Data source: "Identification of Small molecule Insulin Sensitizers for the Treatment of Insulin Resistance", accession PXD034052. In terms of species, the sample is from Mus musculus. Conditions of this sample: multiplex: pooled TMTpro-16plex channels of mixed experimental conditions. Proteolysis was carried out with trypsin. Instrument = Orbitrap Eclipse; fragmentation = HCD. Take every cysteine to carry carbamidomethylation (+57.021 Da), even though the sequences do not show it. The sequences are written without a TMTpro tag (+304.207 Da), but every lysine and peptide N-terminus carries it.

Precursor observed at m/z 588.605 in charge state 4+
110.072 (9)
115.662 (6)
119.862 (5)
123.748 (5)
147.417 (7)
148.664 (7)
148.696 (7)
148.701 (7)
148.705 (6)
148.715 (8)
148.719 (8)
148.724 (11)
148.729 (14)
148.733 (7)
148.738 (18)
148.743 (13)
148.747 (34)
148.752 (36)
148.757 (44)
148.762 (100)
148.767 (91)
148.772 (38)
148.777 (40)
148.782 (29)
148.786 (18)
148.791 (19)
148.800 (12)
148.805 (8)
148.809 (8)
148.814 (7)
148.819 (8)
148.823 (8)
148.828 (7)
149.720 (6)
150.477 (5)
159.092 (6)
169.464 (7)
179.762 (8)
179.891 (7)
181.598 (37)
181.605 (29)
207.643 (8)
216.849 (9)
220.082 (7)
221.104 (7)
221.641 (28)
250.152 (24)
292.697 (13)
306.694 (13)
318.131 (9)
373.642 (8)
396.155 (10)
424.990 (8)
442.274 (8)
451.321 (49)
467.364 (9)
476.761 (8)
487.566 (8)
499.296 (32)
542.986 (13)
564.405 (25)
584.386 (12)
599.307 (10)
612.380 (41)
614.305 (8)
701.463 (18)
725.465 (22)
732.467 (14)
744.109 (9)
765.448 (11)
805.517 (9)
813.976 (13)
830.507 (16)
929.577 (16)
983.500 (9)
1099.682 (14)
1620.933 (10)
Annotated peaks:
ion	m/z
y1 +K	451.32
y2 +I	564.41
y3 +H	701.46
y4 +E	830.51
y5 +V	929.58
y7 +AV	1099.68
y11^2	765.45
y12^2 +P	813.98
y12^3	542.99
b1 +H	442.27
b1^2	221.64
b2 +G	499.30
b2^2	250.15
b3 +L	612.38
b3^2	306.69
b4 +L	725.47
a3	584.39
SET internal	318.13
PSETIA internal	599.31
imm. H	110.07
Best candidate: HGLLPSETIAVVEHIK (firm)
Mods: only the fixed ones
Matched intensity: 30%
Bonds covered: 11 of 15
Protein match: Pyridoxal phosphate homeostasis protein (Plpbp, Q9Z2Y8)
Protein positions: 154-169
Organism: Mus musculus
Measured neutral mass: 2350.391 Da
Order not shown by the fragments: S6-I9, A10-V11